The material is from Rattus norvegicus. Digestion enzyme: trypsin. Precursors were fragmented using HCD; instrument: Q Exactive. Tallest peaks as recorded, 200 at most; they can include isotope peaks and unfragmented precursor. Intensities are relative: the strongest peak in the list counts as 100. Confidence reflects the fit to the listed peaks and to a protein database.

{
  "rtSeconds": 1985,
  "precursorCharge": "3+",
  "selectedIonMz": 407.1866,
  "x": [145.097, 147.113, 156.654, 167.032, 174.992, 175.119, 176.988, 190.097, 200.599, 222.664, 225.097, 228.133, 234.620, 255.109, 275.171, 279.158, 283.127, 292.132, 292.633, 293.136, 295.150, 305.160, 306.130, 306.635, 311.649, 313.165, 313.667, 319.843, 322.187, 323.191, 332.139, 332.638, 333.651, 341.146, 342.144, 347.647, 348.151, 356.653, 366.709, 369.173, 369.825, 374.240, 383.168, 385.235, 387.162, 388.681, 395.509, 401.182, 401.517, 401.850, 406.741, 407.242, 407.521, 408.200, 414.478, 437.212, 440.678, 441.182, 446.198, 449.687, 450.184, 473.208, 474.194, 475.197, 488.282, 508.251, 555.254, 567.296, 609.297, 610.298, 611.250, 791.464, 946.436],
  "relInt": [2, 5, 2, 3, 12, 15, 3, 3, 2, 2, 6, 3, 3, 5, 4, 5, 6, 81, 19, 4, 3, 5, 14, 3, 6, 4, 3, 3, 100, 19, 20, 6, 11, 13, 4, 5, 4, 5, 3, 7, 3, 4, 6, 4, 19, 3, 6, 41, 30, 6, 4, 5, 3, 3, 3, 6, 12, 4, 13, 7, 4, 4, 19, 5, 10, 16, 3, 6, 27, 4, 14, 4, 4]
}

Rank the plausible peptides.
* DRDSHTADFR - almost certain, 99%

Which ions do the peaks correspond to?
175.119 [y1], 322.187 [y2], 437.212 [y3], 508.251 [y4], 609.297 [y5], 387.162 [b3], 474.194 [b4], 611.250 [b5], 306.130 [b5++], 356.653 [b6++], 449.687 [b8++], 305.160 [y2-NH3], 255.109 [b2-NH3], 347.647 [b6-H2O++], 383.168 [b7-H2O++], 440.678 [b8-H2O++], 446.198 [a4], 401.182 [parent-H2O+++], 225.097 [int(SH)], 306.635 [b5++ iso1], 323.191 [y2 iso1], 348.151 [b6-H2O++ iso1], 401.517 [parent-H2O+++ iso1], 401.850 [parent-H2O+++ iso2], 441.182 [b8-H2O++ iso1], 475.197 [b4 iso1], 610.298 [y5 iso1]

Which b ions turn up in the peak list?
b3, b4, b5, b6 and b8.

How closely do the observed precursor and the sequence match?
Error in ppm: +0.2 (calculated m/z 407.1865).